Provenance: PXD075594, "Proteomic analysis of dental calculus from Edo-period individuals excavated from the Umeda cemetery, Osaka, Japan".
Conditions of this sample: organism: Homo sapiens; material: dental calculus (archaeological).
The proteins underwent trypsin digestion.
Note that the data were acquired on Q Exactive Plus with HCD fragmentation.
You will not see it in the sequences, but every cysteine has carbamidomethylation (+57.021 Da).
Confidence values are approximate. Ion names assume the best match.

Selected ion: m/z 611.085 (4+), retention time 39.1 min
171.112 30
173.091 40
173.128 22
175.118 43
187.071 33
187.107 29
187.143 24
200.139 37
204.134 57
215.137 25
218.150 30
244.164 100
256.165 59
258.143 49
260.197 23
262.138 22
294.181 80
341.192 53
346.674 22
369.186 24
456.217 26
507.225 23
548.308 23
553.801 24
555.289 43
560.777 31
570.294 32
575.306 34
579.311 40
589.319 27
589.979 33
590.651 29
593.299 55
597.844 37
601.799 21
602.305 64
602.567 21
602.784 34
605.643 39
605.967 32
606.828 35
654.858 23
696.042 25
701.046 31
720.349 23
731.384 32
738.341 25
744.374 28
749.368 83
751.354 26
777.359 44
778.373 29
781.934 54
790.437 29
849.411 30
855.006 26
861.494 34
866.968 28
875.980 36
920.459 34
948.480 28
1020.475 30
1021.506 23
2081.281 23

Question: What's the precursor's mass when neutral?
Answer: Applying (m/z − 1.00728) × 4 yields 2440.311 Da.

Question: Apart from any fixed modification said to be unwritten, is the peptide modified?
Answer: The answer is no.

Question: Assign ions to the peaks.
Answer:
187.107 y2-NH3
200.139 b2
204.134 y2
341.192 y3
346.674 y6++
456.217 y4
548.308 b9++
555.289 y5
589.319 b10-NH3++
597.844 b10++
606.828 prec-NH3++++
654.858 b11++
701.046 b19+++
749.368 y7
781.934 b14-NH3++
790.437 b14++
861.494 b7
866.968 b16-NH3++

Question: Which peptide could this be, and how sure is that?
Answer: AKFERTKPHVNIGTIGHVDHGK (almost certain)

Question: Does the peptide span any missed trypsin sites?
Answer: Yes, 2; the enzyme did not cut after K2 and R5.

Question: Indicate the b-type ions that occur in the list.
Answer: b2, b7, b9, b10, b11, b14 and b19.

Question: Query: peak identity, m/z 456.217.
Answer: At m/z 456.217: y4, corresponding to the last 4 residues (DHGK), charge 1+.

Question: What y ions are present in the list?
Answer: y2, y3, y4, y5, y6 and y7.